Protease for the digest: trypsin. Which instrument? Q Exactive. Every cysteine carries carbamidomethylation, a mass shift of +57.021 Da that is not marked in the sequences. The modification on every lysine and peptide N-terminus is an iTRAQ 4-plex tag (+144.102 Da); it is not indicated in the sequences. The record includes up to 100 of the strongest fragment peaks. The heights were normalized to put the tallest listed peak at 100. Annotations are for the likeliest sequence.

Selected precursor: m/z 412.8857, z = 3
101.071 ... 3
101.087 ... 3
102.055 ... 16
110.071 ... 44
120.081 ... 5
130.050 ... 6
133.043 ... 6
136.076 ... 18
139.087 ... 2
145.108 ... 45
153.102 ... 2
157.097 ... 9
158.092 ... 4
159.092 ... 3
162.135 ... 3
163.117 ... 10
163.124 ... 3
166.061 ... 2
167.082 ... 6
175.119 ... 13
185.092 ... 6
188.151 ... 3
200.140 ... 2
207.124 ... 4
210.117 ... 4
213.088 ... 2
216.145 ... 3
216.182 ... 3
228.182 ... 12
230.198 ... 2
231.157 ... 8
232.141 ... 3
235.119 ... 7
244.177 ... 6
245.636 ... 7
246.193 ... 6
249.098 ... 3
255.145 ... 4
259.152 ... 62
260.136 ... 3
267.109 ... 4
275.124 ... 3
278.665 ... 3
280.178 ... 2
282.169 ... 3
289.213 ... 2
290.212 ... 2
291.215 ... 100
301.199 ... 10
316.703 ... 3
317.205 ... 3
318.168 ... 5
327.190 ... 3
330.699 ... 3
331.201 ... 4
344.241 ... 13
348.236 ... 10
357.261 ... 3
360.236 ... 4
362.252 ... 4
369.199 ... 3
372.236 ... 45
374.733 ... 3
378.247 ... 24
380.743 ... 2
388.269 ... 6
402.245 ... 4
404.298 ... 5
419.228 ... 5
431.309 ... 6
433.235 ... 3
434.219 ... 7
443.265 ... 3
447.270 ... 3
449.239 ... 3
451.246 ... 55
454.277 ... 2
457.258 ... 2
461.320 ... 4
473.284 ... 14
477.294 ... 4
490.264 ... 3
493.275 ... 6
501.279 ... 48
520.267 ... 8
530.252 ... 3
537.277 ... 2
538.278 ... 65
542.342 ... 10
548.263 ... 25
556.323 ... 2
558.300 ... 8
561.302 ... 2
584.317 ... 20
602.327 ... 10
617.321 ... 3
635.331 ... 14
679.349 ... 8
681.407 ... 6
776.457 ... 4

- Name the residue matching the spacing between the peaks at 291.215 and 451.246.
  The step is 160.031; cysteine (C) with carbamidomethylation has residue mass 160.031 and matches it.

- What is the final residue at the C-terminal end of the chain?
  K (lysine).

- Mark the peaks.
  291.215: y1 | 451.246: y2 | 538.278: y3 | 635.331: y4 | 318.168: y4^2 | 259.152: b1 | 372.236: b2 | 501.279: b3 | 602.327: b4 | 433.235: y2-18 | 434.219: y2-17 | 520.267: y3-18 | 617.321: y4-18 | 584.317: b4-18 | 231.157: a1 | 344.241: a2 | 473.284: a3 | 157.097: int. PS-28 | 167.082: int. PS-18 | 185.092: int. PS | 102.055: imm. E | 133.043: imm. C(cam) | 145.108: whole tag

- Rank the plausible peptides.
  NLETPSCK
Match confidence: firm